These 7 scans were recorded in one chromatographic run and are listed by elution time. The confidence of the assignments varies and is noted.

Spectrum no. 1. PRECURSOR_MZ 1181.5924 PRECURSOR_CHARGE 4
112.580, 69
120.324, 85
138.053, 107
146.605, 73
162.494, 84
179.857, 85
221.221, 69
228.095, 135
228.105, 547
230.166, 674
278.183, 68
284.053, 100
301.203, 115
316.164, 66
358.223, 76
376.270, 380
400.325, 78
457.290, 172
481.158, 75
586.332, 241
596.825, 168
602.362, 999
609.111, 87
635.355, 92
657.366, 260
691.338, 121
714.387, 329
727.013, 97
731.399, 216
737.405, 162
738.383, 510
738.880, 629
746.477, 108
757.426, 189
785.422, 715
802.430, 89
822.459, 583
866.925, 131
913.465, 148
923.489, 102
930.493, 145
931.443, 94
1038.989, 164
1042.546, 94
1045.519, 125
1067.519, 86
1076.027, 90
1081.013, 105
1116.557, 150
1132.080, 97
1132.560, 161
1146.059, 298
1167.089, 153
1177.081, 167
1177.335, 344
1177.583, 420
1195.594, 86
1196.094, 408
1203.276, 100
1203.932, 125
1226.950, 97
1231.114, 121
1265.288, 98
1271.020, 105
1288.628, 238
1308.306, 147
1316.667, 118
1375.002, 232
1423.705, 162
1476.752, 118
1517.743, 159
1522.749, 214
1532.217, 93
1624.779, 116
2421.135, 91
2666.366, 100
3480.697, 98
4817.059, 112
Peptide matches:
1. [+229.1629]-AGVEAGAPPGRAPDQEETNTLVANTSNSN[+0.9840]GLK[+229.1629]ADQAEPEK[+229.1629] with an M+1 precursor | 65%
2. [+229.1629]-AGVEAGAPPGRAPDQEETNTLVAN[+0.9840]TSNSN[+0.9840]GLK[+229.1629]ADQAEPEK[+229.1629] | 15%
3. [+229.1629]-AGVEAGAPPGRAPDQEETNTLVAN[+0.9840]TSNSNGLK[+229.1629]ADQAEPEK[+229.1629] with an M+1 precursor | 5%
Either deamidation, or the instrument picked a heavier isotope.
Fragment ions, taking the likeliest candidate: 602.36 [y3]; 785.42 [b7]; 230.17 [tag ion]; 738.88 [b14++ iso1]; 822.46 [y11++]; 738.38 [b14++]; 1177.58 [prec-NH3++++ iso2]; 1196.09 [b22++ iso1]; 376.27 [y1]; 1177.34 [prec-NH3++++ iso1]; 714.39 [b6]; 1146.06 [b21++]; 657.37 [b5]; 586.33 [b4]; 731.40 [y4]; 757.43 [a7]; 457.29 [b3]; 596.83 [b11++]; 1177.08 [prec-NH3++++]; 1038.99 [b19++]; 737.41 [y9++]; 1167.09 [y18++]; 1116.56 [y8]; 913.47 [y6-NH3]; 930.49 [y6]; 866.93 [b16++]; 1045.52 [y7]; 1231.11 [b23++]; 301.20 [b1]; 1081.01 [b20-NH3++]; 923.49 [y13++]; 931.44 [b17++]; 802.43 [y5]; 1195.59 [b22++]; 358.22 [b2]

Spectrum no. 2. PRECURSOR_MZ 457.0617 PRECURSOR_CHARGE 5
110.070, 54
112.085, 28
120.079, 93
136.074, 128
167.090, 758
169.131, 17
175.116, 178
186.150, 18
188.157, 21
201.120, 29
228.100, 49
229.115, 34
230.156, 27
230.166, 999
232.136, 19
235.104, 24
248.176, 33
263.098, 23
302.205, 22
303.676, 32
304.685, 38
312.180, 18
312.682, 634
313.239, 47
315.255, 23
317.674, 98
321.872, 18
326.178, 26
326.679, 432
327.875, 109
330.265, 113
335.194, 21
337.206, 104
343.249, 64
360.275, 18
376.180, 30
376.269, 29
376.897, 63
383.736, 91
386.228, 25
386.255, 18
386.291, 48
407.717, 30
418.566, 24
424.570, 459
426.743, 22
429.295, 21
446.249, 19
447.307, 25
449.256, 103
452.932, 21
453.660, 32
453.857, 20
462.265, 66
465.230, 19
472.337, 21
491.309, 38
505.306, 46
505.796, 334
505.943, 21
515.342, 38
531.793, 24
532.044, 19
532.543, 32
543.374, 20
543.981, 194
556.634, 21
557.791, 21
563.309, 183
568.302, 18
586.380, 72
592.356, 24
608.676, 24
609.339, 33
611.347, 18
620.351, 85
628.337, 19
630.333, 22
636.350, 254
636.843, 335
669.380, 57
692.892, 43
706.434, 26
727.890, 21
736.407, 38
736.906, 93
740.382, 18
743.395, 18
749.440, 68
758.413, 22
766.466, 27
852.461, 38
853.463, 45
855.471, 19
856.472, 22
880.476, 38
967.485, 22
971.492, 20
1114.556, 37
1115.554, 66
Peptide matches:
1. [+229.1629]-LDH[+57.0215]K[+229.1629]FDLMYAK[+229.1629]R | 75%
Fragment ions: 230.17 [tag ion]; 424.57 [b6+++]; 326.68 [b3++]; 636.84 [y8++]; 505.80 [y6++]; 636.35 [b6++]; 543.98 [y9+++]; 563.31 [y7++]; 175.12 [y1]; 136.07 [imm Y]; 337.21 [b4+++]; 449.26 [y5++]; 317.67 [b3-H2O++]; 120.08 [imm F]; 383.74 [y4++]; 620.35 [int. K[+229.1629]FD]; 586.38 [y3-NH3]; 749.44 [y4-NH3]; 462.27 [b7+++]; 343.25 [b1]; 110.07 [imm H]; 505.31 [b4++]; 692.89 [b7++]; 515.34 [y2-NH3]; 880.48 [y5-NH3]; 229.12 [int. DL]; 453.66 [prec-NH3^5]; 376.18 [int. FDL]; 201.12 [int. DL-CO]; 112.09 [imm R-NH3]; 766.47 [y4]; 386.23 [b5+++]; 235.10 [int. YA]; 608.68 [y10+++]; 592.36 [int. YAK[+229.1629]]; 263.10 [int. FD]; 315.26 [a1]; 302.21 [y3++]; 758.41 [b8++]; 429.30 [int. AK[+229.1629]]; 505.94 [b8+++]; 453.86 [prec-NH3^5 iso1]

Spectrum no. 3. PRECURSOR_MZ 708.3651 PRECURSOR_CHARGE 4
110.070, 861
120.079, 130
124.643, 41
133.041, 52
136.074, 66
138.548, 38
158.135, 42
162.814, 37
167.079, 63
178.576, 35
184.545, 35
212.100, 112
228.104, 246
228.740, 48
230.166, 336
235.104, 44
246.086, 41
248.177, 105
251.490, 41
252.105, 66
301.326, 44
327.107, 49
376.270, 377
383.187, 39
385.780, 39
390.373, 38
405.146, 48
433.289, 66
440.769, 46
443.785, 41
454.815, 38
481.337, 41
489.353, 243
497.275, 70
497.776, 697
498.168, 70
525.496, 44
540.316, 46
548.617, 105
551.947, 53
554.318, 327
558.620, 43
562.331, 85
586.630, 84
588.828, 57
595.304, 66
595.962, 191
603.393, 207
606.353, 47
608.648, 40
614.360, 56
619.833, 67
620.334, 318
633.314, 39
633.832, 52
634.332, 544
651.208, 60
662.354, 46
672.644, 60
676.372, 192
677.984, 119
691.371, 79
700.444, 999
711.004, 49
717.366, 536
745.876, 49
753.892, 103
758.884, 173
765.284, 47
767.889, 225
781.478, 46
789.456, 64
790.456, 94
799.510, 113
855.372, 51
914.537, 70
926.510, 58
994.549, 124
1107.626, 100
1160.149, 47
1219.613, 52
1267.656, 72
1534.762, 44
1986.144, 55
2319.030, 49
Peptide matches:
1. [+229.1629]-K[+229.1629]YEDIC[+57.0215]PS[-18.0106]THNMDVPNIK[+229.1629] | 80%
2. [+229.1629]-K[+229.1629]YEDIC[+57.0215]PST[-18.0106]HNMDVPNIK[+229.1629] | 10%
Positional isomers that this scan does not fully resolve.
Fragment ions, taking the likeliest candidate: 700.44 [y4]; 110.07 [imm H]; 497.78 [b4++]; 634.33 [b6++]; 717.37 [b8++]; 376.27 [y1]; 230.17 [tag ion]; 554.32 [b5++]; 489.35 [y2]; 767.89 [b9++]; 603.39 [y3]; 595.96 [b11+++]; 758.88 [b9-H2O++]; 994.55 [b4]; 677.98 [b13+++]; 799.51 [y5]; 212.10 [int. PN]; 1107.63 [b5]; 1267.66 [b6]; 498.17 [int. HNMD]; 914.54 [y6]; 136.07 [imm Y]; 252.11 [int. HN]; 167.08 [int. PS[-18.0106]]; 133.04 [imm C(cam)]; 327.11 [int. C[+57.0215]PS[-18.0106]]; 711.00 [b14+++]; 1534.76 [b9]; 246.09 [int. NM]

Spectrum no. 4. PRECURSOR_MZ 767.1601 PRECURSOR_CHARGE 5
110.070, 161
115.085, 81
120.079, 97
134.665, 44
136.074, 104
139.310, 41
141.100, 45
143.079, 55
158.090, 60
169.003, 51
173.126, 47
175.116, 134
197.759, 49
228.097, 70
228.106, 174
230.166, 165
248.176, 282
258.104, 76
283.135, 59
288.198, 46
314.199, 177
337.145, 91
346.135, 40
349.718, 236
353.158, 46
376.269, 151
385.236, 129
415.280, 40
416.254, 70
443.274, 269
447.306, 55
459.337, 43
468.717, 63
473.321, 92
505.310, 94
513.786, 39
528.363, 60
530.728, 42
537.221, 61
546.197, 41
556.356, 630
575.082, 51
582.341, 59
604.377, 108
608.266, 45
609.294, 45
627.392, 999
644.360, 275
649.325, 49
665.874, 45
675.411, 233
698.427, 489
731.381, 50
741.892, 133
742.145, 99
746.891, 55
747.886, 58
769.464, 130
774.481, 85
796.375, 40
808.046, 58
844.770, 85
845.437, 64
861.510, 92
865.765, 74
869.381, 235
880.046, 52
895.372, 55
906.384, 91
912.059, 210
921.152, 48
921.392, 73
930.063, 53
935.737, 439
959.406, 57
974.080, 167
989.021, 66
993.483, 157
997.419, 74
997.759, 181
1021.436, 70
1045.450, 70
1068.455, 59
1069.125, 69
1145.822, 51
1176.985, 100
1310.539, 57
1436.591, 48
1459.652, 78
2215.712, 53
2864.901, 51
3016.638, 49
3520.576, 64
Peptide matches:
1. [+229.1629]-AAALAAAAADAPQRNQEEDC[+57.0215]TPRDDFSDVEQLR with an M+1 precursor | 90%
Formula: C155[13C]4H253N48[15N]O59S
Matched intensity: 51%
Fragment ions: 627.39 [b5]; 556.36 [b4]; 698.43 [b6]; 935.74 [y23+++]; 644.36 [y5]; 443.27 [b3]; 869.38 [y14++]; 912.06 [y22+++]; 997.76 [y25+++]; 974.08 [y24+++]; 230.17 [tag ion]; 993.48 [y8]; 175.12 [y1]; 769.46 [b7]; 1176.99 [y19++]; 120.08 [imm F]; 115.09 [int. AA-CO]; 1459.65 [y12-NH3]; 258.10 [int. QE]; 1021.44 [y26+++]; 416.25 [y3]; 528.36 [a4]; 158.09 [y1-NH3]; 1310.54 [y21-NH3++]; 143.08 [int. AA]; 288.20 [y2]; 415.28 [a3]

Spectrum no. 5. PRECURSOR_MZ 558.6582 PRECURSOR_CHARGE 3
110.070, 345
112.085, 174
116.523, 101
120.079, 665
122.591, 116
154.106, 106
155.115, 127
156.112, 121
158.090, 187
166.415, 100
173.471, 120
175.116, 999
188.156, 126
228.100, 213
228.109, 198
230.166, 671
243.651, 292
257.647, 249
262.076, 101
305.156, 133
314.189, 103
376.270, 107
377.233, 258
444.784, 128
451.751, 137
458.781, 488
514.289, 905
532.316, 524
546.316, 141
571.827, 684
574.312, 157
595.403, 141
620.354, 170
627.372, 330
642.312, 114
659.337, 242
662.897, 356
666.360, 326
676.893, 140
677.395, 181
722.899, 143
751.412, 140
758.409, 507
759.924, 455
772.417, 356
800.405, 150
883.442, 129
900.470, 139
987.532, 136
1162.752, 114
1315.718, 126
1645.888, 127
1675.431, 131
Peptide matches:
1. [+229.1629]-LS[-18.0106]M[+15.9949]K[+229.1629]PEPLFR | 90%
Formula: C72[13C]8H130N16[15N]2O18S
Precursor error: -12.7 ppm
Matched intensity: 45%
Fragment ions: 175.12 [y1]; 571.83 [b6++]; 230.17 [tag ion]; 120.08 [imm F]; 532.32 [y4]; 758.41 [y6]; 458.78 [b4++]; 666.36 [y9++]; 158.09 [y1-NH3]; 677.40 [b8++ iso1]; 112.09 [imm R-NH3]; 620.35 [b7++]; 574.31 [int. S[-18.0106]M[+15.9949]K[+229.1629]]; 676.89 [b8++]; 305.16 [y2-NH3]

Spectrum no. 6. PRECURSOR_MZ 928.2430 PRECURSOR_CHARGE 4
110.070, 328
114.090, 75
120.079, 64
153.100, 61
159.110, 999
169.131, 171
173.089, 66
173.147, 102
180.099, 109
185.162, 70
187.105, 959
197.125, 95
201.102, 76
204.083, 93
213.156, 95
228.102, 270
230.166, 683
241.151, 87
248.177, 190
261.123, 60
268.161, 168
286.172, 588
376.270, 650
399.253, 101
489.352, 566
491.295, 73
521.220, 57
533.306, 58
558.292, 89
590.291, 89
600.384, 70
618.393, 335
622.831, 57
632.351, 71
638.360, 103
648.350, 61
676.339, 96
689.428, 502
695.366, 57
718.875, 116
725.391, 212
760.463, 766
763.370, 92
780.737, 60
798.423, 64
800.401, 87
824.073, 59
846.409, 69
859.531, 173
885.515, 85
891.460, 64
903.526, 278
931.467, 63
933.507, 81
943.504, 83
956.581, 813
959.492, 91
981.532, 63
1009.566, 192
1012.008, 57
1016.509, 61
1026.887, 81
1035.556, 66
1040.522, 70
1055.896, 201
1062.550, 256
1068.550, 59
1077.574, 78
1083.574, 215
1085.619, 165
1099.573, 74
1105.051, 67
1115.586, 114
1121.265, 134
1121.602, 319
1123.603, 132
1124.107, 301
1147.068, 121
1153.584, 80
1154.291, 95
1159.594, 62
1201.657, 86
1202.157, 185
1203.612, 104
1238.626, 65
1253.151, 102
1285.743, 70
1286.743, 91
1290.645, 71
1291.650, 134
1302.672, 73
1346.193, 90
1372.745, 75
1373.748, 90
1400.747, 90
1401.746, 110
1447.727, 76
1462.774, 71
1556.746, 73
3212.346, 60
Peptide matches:
1. SVVLM[+15.9949]SHLGRPDGVPMPDK[+229.1629]YSLEPVAAELK[+229.1629] | 95%
Formula: C160[13C]8H275N39[15N]2O48S2
Precursor error: -15.1 ppm
Matched intensity: 61%
Fragment ions: 159.11 [a2]; 187.11 [b2]; 956.58 [y7]; 760.46 [y5]; 230.17 [tag ion]; 376.27 [y1]; 286.17 [b3]; 489.35 [y2]; 689.43 [y4]; 618.39 [y3]; 110.07 [imm H]; 1124.11 [y16++ iso1]; 903.53 [y12++]; 1009.57 [y14++]; 1202.16 [y18++ iso1]; 859.53 [y6]; 169.13 [int. VP-CO]; 268.16 [b3-H2O]; 1085.62 [y8]; 1123.60 [y16++]; 1401.75 [b14-CH4SO iso1]; 399.25 [b4]; 213.16 [int. VL]; 197.13 [int. VP]; 1286.74 [y10 iso1]; 1400.75 [b14-CH4SO]; 1201.66 [y18++]; 933.51 [int. PDK[+229.1629]YSL]; 1290.65 [b12-H2O]; 600.38 [y3-H2O]; 185.16 [int. VL-CO]; 1285.74 [y10]; 798.42 [int. PMPDK[+229.1629]]; 261.12 [int. LM[+15.9949]]

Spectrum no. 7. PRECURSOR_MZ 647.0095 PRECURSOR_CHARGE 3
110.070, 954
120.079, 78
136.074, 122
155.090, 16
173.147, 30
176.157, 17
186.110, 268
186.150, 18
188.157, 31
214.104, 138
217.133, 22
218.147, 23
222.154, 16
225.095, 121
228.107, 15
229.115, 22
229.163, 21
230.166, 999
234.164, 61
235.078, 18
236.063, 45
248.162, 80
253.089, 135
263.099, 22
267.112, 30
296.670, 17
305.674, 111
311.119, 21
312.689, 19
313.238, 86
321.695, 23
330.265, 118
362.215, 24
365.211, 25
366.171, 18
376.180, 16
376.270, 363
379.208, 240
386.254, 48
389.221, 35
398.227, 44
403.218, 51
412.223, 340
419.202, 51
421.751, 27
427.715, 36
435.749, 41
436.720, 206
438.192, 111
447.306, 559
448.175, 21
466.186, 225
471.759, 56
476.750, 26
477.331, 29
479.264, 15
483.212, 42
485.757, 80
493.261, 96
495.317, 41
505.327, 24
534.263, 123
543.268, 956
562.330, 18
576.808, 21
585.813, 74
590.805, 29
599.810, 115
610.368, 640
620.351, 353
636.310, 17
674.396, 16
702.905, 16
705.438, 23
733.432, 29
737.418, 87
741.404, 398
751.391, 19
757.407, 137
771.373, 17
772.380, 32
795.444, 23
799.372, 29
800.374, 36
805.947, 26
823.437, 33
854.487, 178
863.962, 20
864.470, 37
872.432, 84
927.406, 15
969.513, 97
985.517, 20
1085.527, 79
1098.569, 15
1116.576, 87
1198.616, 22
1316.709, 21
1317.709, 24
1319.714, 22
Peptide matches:
1. [+229.1629]-LDHK[+100.0160]FDLMYAK[+229.1629] | 90%
Formula: C84[13C]8H141N17[15N]2O24S
Precursor error: -13.4 ppm
Matched intensity: 63%
Fragment ions: 230.17 [tag ion]; 543.27 [b6++]; 110.07 [imm H]; 610.37 [y3]; 447.31 [y2]; 741.40 [y4]; 376.27 [y1]; 412.22 [b4++]; 854.49 [y5]; 253.09 [int. DH]; 534.26 [b6-H2O++]; 136.07 [imm Y]; 225.10 [int. DH-CO]; 599.81 [b7++]; 969.51 [y6]; 1116.58 [y7]; 485.76 [b5++]; 1085.53 [b6]; 120.08 [imm F]; 403.22 [b4-H2O++]; 823.44 [b4]; 590.81 [b7-H2O++]; 476.75 [b5-H2O++]; 795.44 [a4]; 263.10 [int. FD]; 1198.62 [b7]; 229.12 [int. DL]; 366.17 [int. HK[+100.0160]]; 376.18 [int. K[+100.0160]F]; 1098.57 [y7-H2O]

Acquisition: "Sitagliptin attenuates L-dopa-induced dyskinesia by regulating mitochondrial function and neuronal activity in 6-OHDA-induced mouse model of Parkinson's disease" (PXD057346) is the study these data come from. The analysed material came from Mus musculus. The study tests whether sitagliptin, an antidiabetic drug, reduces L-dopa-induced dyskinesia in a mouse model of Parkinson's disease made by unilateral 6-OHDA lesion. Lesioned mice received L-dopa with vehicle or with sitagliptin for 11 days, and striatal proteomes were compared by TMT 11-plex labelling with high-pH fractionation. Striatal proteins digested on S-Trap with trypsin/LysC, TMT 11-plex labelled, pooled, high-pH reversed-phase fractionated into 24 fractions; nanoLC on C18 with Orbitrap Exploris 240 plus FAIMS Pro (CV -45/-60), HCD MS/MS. The sample: run type: fraction series; material: striatum; mixed conditions: vehicle + L-dopa and sitagliptin + L-dopa; fraction: fraction 03. Protein cleavage by trypsin. Acquisition: HCD on Orbitrap Exploris 240.